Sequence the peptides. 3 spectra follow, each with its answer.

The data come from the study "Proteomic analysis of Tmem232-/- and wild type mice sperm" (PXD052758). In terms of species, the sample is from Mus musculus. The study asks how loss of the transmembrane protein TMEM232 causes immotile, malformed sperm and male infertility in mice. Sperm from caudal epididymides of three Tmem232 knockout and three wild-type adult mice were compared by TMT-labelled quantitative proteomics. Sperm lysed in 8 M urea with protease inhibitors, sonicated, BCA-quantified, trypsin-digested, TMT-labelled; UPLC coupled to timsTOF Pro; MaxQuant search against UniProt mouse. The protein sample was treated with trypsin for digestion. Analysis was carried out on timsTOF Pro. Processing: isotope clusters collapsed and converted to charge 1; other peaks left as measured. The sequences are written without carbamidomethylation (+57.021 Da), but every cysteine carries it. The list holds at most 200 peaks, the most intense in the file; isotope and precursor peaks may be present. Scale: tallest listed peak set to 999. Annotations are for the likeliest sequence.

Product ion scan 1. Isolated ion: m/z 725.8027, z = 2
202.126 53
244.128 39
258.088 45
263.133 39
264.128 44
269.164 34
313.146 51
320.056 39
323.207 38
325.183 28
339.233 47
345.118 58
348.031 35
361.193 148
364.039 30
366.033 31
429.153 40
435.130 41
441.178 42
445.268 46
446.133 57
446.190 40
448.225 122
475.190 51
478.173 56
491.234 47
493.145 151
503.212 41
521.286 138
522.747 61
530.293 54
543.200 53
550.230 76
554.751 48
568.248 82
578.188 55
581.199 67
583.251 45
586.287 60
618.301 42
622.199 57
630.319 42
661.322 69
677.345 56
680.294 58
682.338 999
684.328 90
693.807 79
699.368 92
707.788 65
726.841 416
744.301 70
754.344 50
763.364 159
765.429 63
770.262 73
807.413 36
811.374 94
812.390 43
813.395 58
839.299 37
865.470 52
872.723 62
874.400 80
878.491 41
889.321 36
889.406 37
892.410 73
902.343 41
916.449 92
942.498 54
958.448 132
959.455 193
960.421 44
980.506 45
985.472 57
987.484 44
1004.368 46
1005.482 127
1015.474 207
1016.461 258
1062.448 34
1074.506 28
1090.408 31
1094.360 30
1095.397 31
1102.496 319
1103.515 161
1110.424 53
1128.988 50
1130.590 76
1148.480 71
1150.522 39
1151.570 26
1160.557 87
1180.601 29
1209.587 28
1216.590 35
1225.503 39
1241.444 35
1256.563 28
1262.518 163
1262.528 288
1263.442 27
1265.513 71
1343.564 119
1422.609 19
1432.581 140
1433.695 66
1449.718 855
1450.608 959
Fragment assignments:
- y2, 361.193
- y3, 448.225
- b5, 493.145
- y4-NH3, 568.248
- b6-H2O, 622.199
- y5, 682.338
- y6, 811.374
- y7, 958.448
- y8, 1015.474
- b10, 1090.408
- y9, 1102.496
- y10, 1262.528
Possible sequences: {"GMCSGFEPHSWR": 0.99}
Calculated monoisotopic mass: 1449.5918 Da
Intensity explained: 25%
Protein: LIM and cysteine-rich domains protein 1 (Lmcd1, Q8VEE1)
Taxon: Mus musculus

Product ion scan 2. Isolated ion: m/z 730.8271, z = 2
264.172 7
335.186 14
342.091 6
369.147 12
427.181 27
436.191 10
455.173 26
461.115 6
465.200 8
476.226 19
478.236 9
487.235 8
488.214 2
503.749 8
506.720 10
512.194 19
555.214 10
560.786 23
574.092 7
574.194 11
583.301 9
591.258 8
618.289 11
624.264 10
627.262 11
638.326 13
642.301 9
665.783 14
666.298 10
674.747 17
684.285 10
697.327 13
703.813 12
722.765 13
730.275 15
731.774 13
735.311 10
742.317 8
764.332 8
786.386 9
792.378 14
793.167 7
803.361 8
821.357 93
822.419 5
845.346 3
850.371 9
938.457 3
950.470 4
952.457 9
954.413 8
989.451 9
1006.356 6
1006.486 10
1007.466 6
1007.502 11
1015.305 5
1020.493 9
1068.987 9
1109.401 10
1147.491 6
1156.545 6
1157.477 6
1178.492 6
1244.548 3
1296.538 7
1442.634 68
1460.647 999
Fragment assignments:
- y3, 335.186
- b3, 342.091
- a4, 427.181
- b4, 455.173
- b5, 512.194
- b11-NH3++, 555.214
- y13-H2O++, 666.298
- y7, 764.332
- y8, 821.357
- y10-NH3, 989.451
- precursor, 1460.647
Possible sequences: {"(-17.03)-QDDLGKGGNEESTK": 0.90}
Calculated monoisotopic mass: 1459.6427 Da
Intensity explained: 68%
Protein: Superoxide dismutase [Cu-Zn] (Sod1, P08228)
Taxon: Mus musculus

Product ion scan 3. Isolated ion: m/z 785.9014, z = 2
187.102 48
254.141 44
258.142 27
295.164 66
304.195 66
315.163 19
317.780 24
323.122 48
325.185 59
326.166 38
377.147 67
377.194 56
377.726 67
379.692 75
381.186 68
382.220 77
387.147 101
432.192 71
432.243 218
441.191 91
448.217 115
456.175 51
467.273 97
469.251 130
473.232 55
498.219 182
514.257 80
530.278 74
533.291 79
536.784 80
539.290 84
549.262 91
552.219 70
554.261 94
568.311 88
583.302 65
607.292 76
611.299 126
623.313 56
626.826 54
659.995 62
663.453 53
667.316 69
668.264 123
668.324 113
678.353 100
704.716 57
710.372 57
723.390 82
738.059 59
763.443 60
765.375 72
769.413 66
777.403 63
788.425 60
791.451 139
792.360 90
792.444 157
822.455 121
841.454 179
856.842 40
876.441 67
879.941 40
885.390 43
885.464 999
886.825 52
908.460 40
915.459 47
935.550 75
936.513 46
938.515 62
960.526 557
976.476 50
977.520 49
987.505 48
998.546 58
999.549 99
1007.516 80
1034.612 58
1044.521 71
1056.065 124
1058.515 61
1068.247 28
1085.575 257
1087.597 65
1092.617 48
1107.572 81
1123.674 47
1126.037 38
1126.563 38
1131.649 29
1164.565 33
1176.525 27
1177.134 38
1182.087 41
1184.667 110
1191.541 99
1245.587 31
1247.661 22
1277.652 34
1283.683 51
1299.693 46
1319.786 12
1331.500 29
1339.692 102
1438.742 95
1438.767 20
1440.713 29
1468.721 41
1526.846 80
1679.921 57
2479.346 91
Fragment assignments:
- internal IPN, 325.185
- b4, 387.147
- y4, 432.243
- b7-H2O, 668.324
- b8-H2O, 765.375
- precursor-NH3++, 777.403
- y7, 788.425
- y8, 885.464
- y9, 998.546
- y10, 1085.575
- y11, 1184.667
- y12, 1299.693
Possible sequences: {"GDVDVSIPNIEGDLK": 0.99}
Calculated monoisotopic mass: 1569.7886 Da
Intensity explained: 23%
Protein: AHNAK nucleoprotein (Ahnak, E9Q616)
Taxon: Mus musculus